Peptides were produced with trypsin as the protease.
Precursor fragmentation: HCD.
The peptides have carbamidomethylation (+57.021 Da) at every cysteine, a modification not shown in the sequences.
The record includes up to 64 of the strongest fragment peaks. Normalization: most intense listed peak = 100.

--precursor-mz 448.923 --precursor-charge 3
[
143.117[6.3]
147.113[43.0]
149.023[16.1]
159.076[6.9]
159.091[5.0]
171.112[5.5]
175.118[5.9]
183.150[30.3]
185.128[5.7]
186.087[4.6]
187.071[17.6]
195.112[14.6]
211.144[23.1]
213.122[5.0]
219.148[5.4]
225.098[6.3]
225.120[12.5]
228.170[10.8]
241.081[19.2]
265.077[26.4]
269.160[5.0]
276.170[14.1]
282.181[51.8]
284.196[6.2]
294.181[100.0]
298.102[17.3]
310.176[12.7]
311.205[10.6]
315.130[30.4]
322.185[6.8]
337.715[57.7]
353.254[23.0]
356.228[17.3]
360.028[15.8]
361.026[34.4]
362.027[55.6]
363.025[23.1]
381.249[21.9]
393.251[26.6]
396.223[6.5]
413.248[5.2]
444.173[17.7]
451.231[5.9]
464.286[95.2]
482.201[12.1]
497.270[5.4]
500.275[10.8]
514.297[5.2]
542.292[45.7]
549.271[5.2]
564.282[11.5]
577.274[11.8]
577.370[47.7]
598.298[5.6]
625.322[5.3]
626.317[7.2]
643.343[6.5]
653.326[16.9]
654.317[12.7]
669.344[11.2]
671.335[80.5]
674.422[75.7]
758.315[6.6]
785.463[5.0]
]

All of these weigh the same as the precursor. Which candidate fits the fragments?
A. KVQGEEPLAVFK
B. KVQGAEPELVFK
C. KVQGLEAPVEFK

Answer: A
Number of matched b and y ions: 12 for A, 6 for B and 6 for C.

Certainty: near certain
Ion assignments:
143.117,internal AV-CO
147.113,y(1)
159.076,internal GE-CO
171.112,internal AV
185.128,internal LA
186.087,internal QG
187.071,internal GE
211.144,b(2)-NH3
228.170,b(2)
276.170,y(2)-H2O
282.181,internal PLA
284.196,internal LAV
294.181,y(2)
315.130,internal QGE
337.715,y(6)(2+)
356.228,b(3)
381.249,internal PLAV
393.251,y(3)
396.223,b(4)-NH3
413.248,b(4)
444.173,internal QGEE
464.286,y(4)
514.297,a(5)
542.292,b(5)
577.370,y(5)
643.343,a(6)
653.326,b(6)-H2O
671.335,b(6)
674.422,y(6)